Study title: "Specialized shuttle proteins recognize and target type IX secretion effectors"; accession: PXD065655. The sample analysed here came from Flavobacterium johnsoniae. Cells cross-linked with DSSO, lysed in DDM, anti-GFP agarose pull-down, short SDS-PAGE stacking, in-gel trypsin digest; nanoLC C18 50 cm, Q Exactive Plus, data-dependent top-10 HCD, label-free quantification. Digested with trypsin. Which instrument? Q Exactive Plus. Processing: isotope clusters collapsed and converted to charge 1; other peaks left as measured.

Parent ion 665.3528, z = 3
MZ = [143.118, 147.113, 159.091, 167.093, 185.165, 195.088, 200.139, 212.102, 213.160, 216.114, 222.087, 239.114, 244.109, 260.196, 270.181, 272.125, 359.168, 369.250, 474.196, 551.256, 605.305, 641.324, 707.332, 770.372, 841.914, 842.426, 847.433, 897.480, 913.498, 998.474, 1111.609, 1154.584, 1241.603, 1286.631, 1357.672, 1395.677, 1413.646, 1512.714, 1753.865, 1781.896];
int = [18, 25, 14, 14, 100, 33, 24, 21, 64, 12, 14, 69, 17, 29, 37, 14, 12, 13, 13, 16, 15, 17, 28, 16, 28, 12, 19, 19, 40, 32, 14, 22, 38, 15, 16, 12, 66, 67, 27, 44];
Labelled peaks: 147.113 y1 | 185.165 a2 | 213.160 b2 | 260.196 y2 | 270.181 IVG internal | 272.125 VD(+57.02) internal | 369.250 b4 | 641.324 y5 | 707.332 y12^2 | 770.372 y6 | 841.914 y15^2 | 998.474 y8 | 1111.609 b11 | 1241.603 y11 | 1413.646 y12 | 1512.714 y13 | 1781.896 y16
Shortlist:
1. VIVGIVD(+57.02)SGVDIEHEDLK: 0.75
2. something unlisted: 0.25